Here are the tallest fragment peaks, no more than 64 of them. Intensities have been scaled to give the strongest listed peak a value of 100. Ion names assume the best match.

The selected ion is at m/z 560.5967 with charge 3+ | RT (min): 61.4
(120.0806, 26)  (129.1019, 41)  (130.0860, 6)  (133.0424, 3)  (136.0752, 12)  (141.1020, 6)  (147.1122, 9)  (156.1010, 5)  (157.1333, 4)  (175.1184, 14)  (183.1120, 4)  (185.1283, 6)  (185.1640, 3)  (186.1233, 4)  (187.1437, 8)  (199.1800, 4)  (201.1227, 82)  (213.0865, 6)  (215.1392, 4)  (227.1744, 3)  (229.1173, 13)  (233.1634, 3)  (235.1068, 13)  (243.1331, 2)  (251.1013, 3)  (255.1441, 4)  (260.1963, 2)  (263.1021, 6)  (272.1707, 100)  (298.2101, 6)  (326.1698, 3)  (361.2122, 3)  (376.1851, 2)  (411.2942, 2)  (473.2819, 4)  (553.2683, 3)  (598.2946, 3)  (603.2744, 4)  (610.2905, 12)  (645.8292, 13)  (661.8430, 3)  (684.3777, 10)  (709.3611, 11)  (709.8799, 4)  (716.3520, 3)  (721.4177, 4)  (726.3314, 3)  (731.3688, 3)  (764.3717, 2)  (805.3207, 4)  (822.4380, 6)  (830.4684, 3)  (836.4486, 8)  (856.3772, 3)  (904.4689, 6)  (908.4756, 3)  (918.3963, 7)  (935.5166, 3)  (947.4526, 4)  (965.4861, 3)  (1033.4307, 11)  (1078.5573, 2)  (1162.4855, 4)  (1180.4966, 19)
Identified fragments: y1 +R at 175.1184; y2 +P at 272.1707; y6 at 731.3688; y12^2+ at 726.3314; b2 +DI at 229.1173; b3 +F at 376.1851; y2-NH3 at 255.1441; a2 at 201.1227; internal-DP at 213.0865; internal-LE-CO at 215.1392; internal-FD-CO at 235.1068; internal-LE at 243.1331; internal-FD at 263.1021; F immonium at 120.0806
Candidate: DIFDLEDTSEKDPR (0.90)
Calculated mass: 1678.7686 Da; Share of listed intensity explained: 48%; Cleavages seen: 5 of 13; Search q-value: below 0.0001; Source protein: Succinate--CoA ligase [GDP-forming] subunit beta, mitochondrial (100123453, A0A7M7QLG8); Order not shown by the fragments: D1-I2, D4-T8, S9-D12

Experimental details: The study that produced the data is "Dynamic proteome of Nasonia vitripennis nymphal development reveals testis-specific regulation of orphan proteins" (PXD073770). The biological material was derived from Nasonia vitripennis. The enzyme used for digestion was trypsin. MS instrument: Q Exactive HF.